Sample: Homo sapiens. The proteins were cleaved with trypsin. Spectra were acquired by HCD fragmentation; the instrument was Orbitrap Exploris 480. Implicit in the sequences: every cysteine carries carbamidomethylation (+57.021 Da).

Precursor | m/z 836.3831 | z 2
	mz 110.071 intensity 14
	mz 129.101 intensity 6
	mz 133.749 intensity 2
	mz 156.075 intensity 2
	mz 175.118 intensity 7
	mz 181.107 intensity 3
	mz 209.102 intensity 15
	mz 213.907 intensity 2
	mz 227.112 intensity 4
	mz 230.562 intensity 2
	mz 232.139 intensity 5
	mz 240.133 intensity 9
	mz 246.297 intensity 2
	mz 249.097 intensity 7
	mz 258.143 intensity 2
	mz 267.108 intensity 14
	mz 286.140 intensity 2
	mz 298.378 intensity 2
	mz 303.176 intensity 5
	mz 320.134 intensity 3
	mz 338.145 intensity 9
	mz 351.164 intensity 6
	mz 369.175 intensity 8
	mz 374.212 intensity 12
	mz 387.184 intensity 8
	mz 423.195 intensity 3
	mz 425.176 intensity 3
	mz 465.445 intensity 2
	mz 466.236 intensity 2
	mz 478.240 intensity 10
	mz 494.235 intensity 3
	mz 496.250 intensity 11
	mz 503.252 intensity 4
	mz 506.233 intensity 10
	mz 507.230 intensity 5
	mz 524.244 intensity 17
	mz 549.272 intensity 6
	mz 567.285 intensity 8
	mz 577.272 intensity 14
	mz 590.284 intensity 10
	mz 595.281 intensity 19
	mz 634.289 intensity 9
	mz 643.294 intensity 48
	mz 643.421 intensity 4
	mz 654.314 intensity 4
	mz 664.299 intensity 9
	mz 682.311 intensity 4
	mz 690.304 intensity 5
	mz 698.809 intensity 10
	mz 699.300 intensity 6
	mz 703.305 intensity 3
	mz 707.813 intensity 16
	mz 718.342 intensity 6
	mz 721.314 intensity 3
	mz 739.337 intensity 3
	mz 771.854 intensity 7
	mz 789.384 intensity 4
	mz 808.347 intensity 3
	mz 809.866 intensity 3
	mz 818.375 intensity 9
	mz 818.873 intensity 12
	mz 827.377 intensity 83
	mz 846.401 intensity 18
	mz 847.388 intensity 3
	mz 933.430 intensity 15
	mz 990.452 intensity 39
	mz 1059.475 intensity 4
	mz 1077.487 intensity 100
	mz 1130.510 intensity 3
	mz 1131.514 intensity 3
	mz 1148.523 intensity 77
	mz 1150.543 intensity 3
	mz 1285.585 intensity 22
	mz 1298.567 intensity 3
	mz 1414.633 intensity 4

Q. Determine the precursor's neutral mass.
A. Subtract 1.00728 from the m/z and multiply the result by 2: 1670.752 Da.

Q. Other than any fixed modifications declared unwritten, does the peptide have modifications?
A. The answer is no.

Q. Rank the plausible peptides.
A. EKEHASGSGAQSEAAGR (99%)

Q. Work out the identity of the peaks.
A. 1077.487 is y12, 827.377 is parent-H2O^2, 1148.523 is y13, 643.294 is y14^2, 990.452 is y11, 1285.585 is y14, 595.281 is b5, 846.401 is y9, 524.244 is b4, 707.813 is y15^2, 933.430 is y10, 209.102 is int HA, 267.108 is int EH, 577.272 is b5-H2O, 110.071 is imm. H, 374.212 is y4, 496.250 is a4, 506.233 is b4-H2O, 590.284 is y6, 698.809 is y15-H2O^2, 634.289 is y14-H2O^2, 240.133 is b2-H2O, 338.145 is int EHA, 664.299 is b6-H2O, 567.285 is a5, 387.184 is b3, 369.175 is b3-H2O, 175.118 is y1, 771.854 is y16^2, 249.097 is int EH-H2O, 718.342 is y7, 699.300 is y15-NH3^2, 303.176 is y3, 232.139 is y2, 682.311 is b6, 503.252 is y5, 1414.633 is y15, 1059.475 is y12-H2O, 789.384 is y8, 654.314 is a6, 1131.514 is y13-H2O iso1, 320.134 is int EHA-H2O, 721.314 is b7-H2O, 808.347 is b8-H2O, 739.337 is b7, 425.176 is int EHAS, 1130.510 is y13-H2O, 181.107 is int HA-CO, 258.143 is b2, 466.236 is int KEHA

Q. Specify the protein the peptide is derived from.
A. Nuclear mitotic apparatus protein 1 (NUMA1, Q14980), residues 1098 to 1114.

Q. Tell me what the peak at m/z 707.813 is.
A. Assignment for m/z 707.813: y15^2, i.e. the last 15 residues (EHASGSGAQSEAAGR), charge 2+.